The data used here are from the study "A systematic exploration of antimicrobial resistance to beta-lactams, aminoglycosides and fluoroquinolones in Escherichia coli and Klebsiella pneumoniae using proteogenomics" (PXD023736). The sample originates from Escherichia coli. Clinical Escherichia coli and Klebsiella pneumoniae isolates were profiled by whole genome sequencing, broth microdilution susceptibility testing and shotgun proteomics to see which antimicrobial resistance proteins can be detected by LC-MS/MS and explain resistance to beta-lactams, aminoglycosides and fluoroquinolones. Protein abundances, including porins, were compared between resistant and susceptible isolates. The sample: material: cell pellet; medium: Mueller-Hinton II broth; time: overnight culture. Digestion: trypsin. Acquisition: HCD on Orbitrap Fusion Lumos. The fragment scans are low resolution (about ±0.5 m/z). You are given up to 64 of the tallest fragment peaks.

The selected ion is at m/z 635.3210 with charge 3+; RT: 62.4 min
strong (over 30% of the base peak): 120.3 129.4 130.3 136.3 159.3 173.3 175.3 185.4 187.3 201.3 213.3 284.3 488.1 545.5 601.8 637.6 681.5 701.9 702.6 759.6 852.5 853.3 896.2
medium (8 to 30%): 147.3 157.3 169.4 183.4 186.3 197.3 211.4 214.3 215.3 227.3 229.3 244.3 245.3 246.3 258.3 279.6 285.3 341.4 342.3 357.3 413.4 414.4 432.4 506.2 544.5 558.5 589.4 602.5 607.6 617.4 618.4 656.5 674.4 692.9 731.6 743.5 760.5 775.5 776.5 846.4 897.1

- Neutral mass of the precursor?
  First m/z − 1.00728, then × 3: 1902.941 Da.

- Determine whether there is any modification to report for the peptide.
  No.

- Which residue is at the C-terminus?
  R, that is, arginine.

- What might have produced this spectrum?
  ISWDEALDTISDNLRR
ID confidence: high
Lower-ranked matches: n/a

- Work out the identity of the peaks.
  y15++ = 896.2, y13++ = 759.6, y8++ = 488.1, immonium W = 159.3, y11++ = 637.6, y12++ = 701.9, y9++ = 545.5, y1+ = 175.3, y14++ = 852.5, y10++ = 601.8, b2+ = 201.3, a2+ = 173.3, b11-H2O++ = 607.6, y4+ = 558.5, b2-H2O+ = 183.4, y6-NH3+ = 743.5, y5-NH3+ = 656.5